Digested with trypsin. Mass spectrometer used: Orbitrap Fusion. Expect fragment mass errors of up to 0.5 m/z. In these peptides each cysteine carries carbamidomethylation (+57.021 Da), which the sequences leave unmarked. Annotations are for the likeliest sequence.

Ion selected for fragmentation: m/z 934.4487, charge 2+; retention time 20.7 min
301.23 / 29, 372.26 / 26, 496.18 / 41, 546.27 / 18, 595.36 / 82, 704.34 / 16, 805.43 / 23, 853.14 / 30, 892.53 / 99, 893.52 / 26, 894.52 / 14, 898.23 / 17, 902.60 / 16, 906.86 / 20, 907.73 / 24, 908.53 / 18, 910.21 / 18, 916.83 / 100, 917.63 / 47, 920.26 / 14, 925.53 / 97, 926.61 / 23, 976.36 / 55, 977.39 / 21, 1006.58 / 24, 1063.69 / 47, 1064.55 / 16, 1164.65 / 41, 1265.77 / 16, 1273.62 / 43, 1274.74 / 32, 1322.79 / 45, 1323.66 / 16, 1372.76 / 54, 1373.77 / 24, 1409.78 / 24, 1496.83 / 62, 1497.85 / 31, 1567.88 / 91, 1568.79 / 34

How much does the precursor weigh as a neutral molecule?
1866.883 Da [(m/z − 1.00728) × 2].

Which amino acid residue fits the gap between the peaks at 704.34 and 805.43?
The observed gap, 101.09, agrees with the residue mass of threonine (T), 101.05.

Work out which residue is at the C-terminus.
Arginine, i.e. R.

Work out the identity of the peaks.
496.18 (y4); 595.36 (y5 +V); 892.53 (y8 +PTV); 1006.58 (y9 +N); 1063.69 (y10 +G); 1164.65 (y11 +T); 1265.77 (y12 +T); 1322.79 (y13 +G); 1409.78 (y14 +S); 1496.83 (y15 +S); 1567.88 (y16 +A); 853.14 (y17^2 +H); 301.23 (b2 +YH); 372.26 (b3 +A); 546.27 (b5 +SS); 704.34 (b7 +GT); 805.43 (b8 +T); 976.36 (b10 +GN); 1273.62 (b13 +PTV); 1372.76 (b14 +V); 925.53 (parent-H2O^2); 893.52 (y8 13C); 977.39 (b10 13C); 1064.55 (y10 13C); 1274.74 (b13 13C); 1323.66 (y13 13C); 1373.77 (b14 13C); 1497.85 (y15 13C); 1568.79 (y16 13C)

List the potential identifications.
YHASSGTTGNPTVVGYTR, probability 0.99

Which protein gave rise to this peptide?
Phenylacetate-coenzyme A ligase (B2M23_18575, A0AAC9QWK8), residues 86 to 103; number of other genes with the same peptide: 2.

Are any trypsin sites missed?
Missed cleavages: none.